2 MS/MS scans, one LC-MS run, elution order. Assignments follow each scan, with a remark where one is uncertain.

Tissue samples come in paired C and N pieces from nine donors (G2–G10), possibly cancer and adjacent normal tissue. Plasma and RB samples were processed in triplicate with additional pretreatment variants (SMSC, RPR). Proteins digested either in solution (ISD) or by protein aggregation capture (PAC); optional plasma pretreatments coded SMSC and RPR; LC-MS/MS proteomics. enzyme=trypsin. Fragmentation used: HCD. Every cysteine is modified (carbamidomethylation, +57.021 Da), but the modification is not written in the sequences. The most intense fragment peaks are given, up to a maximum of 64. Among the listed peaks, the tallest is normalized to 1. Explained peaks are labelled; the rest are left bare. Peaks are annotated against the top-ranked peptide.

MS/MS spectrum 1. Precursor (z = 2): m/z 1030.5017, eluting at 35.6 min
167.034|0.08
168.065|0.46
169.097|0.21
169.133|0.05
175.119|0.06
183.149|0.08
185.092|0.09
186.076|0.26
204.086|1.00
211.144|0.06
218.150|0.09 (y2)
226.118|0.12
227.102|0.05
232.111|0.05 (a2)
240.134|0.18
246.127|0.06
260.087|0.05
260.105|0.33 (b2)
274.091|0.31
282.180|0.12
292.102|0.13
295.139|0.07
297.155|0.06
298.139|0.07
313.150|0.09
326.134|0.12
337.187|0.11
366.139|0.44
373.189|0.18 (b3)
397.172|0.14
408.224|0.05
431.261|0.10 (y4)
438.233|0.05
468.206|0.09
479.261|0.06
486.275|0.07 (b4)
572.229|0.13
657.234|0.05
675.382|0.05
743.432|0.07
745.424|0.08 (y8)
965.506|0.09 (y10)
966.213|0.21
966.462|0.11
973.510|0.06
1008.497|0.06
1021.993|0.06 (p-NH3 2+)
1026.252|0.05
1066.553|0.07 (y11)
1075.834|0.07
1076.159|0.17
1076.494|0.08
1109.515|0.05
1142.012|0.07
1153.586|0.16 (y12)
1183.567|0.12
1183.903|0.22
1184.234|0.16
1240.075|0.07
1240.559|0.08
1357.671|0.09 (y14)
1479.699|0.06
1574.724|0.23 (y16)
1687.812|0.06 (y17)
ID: VCLIGCGFSTGYGSAVNVAK
How sure: 99%
Formula: C89H142N24O28S2
Residues whose order the peaks leave open: V1-C2, G5-C6, G7-F8, G11-Y12, G13-V16, N17-V18, A19-K20

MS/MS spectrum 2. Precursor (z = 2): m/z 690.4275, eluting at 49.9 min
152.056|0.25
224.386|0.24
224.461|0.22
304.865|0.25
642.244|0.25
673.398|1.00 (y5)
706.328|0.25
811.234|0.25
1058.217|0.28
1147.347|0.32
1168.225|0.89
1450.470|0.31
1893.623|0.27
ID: IPAKLSPTQLRR
How sure: 60%